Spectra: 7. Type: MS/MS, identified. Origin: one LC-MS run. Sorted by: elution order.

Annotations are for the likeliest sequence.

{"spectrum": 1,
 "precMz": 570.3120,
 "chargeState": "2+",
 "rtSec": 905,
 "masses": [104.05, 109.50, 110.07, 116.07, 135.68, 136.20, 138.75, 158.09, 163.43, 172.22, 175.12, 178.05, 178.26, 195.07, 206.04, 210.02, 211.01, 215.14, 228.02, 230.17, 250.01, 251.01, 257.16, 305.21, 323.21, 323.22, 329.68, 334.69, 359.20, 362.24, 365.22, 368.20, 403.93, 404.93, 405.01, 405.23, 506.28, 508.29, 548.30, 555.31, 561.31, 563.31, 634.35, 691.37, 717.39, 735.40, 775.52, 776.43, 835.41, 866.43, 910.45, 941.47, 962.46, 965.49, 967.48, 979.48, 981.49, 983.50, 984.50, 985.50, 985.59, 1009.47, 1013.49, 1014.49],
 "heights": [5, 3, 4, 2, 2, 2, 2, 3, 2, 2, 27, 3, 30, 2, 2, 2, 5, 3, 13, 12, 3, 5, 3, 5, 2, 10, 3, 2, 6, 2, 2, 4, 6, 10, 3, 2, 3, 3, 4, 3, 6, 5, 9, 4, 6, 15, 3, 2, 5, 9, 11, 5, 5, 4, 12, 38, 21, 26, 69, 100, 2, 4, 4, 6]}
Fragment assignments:
175.12	y1
735.40	b5
634.35	b4
866.43	b6
561.31	precursor-H2O²⁺
717.39	b5-H2O
104.05	M immonium
563.31	b3
305.21	cleaved tag
257.16	y2-NH3
158.09	y1-NH3
506.28	y4
362.24	b1
405.23	y3
Suggested sequence: [+304.2071]-GNSATMVR (99%)
Calculated mass: 1138.6089 Da
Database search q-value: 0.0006

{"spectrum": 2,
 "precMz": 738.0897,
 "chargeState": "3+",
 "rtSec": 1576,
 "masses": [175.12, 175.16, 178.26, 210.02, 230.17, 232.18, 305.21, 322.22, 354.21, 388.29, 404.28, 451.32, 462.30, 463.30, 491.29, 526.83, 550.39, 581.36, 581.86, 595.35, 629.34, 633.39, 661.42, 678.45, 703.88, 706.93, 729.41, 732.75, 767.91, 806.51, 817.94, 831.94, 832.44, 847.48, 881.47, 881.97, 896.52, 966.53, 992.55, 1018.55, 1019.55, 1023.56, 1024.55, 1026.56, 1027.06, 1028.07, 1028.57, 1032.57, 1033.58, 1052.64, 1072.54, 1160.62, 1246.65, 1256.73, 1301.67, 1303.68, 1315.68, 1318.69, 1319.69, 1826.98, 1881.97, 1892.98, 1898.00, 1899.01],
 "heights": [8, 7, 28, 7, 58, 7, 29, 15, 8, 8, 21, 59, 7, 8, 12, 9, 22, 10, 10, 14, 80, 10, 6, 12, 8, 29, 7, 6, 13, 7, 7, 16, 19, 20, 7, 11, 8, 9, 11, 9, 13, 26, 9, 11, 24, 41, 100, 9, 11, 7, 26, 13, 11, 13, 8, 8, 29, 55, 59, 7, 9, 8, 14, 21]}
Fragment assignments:
451.32	y1
305.21	cleaved tag
1023.56	y6
550.39	y2
832.44	b8²⁺ M+1
831.94	b8²⁺
595.35	b4²⁺
1160.62	y7
767.91	b7²⁺
491.29	b1
678.45	y3
881.97	b9²⁺ M+1
526.83	b3²⁺
966.53	y5
703.88	b6²⁺
463.30	a1
1052.64	b3
462.30	b2²⁺
806.51	y4
881.47	b9²⁺
661.42	y3-NH3
Suggested sequence: [+304.2071]-WK[+304.2071]EHGC[+57.0215]QQVK[+304.2071] (99%)
Calculated mass: 2211.2404 Da
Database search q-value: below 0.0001

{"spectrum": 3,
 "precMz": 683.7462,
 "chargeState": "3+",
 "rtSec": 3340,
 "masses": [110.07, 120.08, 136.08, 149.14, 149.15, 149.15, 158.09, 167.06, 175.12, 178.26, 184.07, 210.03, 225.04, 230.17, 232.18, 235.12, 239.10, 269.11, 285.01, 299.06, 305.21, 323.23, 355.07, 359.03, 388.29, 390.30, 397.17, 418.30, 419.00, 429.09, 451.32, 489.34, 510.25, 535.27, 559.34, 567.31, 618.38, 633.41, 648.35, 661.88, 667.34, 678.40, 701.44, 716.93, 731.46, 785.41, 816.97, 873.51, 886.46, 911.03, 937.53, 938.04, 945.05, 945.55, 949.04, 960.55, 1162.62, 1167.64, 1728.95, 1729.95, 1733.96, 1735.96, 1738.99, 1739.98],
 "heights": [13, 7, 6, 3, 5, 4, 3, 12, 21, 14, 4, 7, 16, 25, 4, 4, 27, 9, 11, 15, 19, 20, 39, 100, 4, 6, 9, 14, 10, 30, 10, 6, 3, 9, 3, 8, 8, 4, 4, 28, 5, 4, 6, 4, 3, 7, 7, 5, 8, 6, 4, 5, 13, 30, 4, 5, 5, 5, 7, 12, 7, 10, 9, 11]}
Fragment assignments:
175.12	y1
305.21	cleaved tag
418.30	b1
110.07	H immonium
535.27	y4
886.46	y7
618.38	b3
785.41	y6
390.30	a1
489.34	b2
701.44	b7²⁺
648.35	y5
158.09	y1-NH3
731.46	b4
Suggested sequence: [+304.2071]-LAELK[+304.2071]THIC[+57.0215]VTR (99%)
Calculated mass: 2048.2062 Da
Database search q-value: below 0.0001

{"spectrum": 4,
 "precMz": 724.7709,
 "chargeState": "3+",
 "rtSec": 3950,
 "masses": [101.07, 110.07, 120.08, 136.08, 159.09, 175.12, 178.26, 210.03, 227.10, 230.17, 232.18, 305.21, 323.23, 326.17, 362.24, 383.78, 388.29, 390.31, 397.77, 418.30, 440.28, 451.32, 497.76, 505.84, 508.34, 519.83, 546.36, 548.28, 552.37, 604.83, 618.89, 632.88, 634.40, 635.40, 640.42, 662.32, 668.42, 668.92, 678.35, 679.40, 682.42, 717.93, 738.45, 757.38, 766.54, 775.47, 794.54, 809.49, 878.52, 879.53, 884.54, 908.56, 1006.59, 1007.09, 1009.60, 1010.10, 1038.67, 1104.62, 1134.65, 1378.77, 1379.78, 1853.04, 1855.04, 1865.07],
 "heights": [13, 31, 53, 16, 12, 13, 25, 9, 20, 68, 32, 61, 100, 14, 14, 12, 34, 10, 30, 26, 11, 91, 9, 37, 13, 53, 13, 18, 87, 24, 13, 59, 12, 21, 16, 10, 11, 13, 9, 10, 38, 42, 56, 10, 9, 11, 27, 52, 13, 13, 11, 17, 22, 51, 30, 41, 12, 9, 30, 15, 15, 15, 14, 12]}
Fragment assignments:
451.32	y1
552.37	y2
305.21	cleaved tag
632.88	b6²⁺
738.45	y3
519.83	b4²⁺
120.08	F immonium
809.49	y4
717.93	b8²⁺
682.42	b7²⁺
397.77	b2²⁺
1134.65	y7
794.54	b2
227.10	internal PE
908.56	y5
1378.77	y9
1379.78	y9 M+1
326.17	internal PEV
362.24	b1
159.09	W immonium
766.54	a2
Suggested sequence: [+304.2071]-GK[+304.2071]PFPEVAWTK[+304.2071] (99%)
Calculated mass: 2171.2924 Da
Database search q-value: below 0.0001

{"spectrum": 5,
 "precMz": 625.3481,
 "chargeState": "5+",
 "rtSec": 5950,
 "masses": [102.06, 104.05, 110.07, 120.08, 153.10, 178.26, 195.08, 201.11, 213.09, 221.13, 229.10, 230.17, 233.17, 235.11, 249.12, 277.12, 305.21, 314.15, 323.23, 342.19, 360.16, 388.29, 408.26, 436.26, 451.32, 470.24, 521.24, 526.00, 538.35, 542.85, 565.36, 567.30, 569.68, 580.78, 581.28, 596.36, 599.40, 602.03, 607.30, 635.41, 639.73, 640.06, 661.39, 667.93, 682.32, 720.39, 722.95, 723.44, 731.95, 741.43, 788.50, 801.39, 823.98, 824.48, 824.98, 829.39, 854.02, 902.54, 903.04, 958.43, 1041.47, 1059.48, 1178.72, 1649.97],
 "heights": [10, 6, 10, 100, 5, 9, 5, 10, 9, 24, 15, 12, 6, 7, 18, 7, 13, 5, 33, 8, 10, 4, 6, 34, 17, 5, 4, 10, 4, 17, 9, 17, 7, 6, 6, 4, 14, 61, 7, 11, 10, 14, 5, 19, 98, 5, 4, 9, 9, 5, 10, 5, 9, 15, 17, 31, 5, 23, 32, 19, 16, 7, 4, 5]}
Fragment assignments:
120.08	F immonium
682.32	b3
602.03	y10³⁺
436.26	b1
903.04	y10²⁺ M+1
829.39	b4
221.13	internal TF-CO
902.54	y10²⁺
958.43	b5
667.93	y6²⁺
249.12	internal TF
567.30	b2
542.85	y4²⁺
451.32	y1
1041.47	b6-H2O
229.10	internal PM
640.06	y11³⁺ M+1
599.40	y5²⁺
305.21	cleaved tag
102.06	E immonium
639.73	y11³⁺
788.50	y8²⁺
110.07	H immonium
526.00	y8³⁺
201.11	internal PM-CO
565.36	y2
731.95	y7²⁺
723.44	y7-NH3²⁺
342.19	internal LPM
277.12	internal FE
607.30	internal PMLQH
1059.48	b6
569.68	y9³⁺
104.05	M immonium
408.26	a1
470.24	internal PMLQ
720.39	internal PMLQHI
801.39	a4
854.02	y9²⁺
722.95	y7-H2O²⁺
Suggested sequence: [+304.2071]-MMDFETFLPMLQHISK[+304.2071]NK[+304.2071] (99%)
Calculated mass: 3121.6948 Da
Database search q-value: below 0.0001

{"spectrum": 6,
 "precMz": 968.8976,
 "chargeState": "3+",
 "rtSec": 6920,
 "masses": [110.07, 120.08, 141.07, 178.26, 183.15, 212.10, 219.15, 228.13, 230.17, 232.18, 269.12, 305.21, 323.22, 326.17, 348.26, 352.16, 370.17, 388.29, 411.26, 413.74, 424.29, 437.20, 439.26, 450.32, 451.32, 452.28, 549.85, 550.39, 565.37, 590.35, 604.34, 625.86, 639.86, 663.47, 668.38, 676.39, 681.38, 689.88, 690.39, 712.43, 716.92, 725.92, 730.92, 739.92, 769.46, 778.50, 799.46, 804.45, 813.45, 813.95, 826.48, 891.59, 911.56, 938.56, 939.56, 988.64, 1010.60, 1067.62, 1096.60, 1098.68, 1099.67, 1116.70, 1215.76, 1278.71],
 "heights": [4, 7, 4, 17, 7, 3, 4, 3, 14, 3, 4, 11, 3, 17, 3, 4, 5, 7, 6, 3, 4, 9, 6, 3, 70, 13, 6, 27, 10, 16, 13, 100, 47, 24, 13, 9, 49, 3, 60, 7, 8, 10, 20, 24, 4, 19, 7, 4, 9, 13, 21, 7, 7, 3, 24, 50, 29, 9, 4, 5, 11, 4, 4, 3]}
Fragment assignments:
451.32	y1
988.64	y6
1010.60	b7
550.39	y2
663.47	y3
939.56	b6
826.48	b5
778.50	y4
326.17	internal PLD
452.28	b1
305.21	cleaved tag
1099.67	y7-NH3
565.37	b2
1067.62	b8
712.43	b3
911.56	a6
120.08	F immonium
891.59	y5
439.26	internal PLDL
549.85	y7-H2O²⁺
1098.68	y7-H2O
769.46	b4
1215.76	y8
424.29	a1
1116.70	y7
1278.71	b11-CH4SO
228.13	internal GGL
Suggested sequence: [+304.2071]-FLFGGLAGM[+15.9949]GATVFVQPLDLVK[+304.2071] (90%)
Calculated mass: 2903.6480 Da
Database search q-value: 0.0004

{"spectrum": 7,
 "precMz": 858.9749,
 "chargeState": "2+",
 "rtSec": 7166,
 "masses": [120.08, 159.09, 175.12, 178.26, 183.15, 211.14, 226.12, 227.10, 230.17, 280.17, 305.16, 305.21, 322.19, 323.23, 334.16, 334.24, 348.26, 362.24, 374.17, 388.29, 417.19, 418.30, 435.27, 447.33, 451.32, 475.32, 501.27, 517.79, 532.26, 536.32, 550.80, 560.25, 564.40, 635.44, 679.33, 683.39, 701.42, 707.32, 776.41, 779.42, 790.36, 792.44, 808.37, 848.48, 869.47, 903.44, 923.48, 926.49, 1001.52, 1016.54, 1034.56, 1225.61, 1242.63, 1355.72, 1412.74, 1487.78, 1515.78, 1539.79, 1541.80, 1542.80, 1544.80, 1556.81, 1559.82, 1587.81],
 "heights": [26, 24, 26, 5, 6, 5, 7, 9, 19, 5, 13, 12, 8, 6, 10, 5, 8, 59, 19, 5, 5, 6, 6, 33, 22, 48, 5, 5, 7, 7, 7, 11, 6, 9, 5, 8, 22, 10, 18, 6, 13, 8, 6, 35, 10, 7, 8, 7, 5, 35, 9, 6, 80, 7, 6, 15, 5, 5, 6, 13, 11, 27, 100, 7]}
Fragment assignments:
1242.63	y9
362.24	b1
475.32	b2
848.48	b5
1016.54	y7
447.33	a2
120.08	F immonium
175.12	y1
159.09	W immonium
701.42	b4
374.17	internal PEF
305.16	y2-NH3
305.21	cleaved tag
560.25	internal PEFW
707.32	internal PEFWF
334.16	internal FW
869.47	y6
1034.56	b6
227.10	internal PE
322.19	y2
683.39	y5
536.32	y4
1355.72	y10
1225.61	y9-NH3
808.37	internal PEFWFT
183.15	internal IP-CO
435.27	y3
211.14	internal IP
334.24	a1
Suggested sequence: [+304.2071]-GIPEFWFTIFR (99%)
Calculated mass: 1715.9360 Da
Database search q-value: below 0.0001

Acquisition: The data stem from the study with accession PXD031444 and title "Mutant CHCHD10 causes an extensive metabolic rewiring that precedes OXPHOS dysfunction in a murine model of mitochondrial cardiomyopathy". Sample organism: Mus musculus. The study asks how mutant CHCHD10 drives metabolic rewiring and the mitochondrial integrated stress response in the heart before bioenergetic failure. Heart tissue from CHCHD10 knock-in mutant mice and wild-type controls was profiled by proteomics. Experimental condition: material: heart. The proteins underwent trypsin digestion. Fragmentation was carried out by HCD, with Orbitrap Fusion Lumos as the instrument.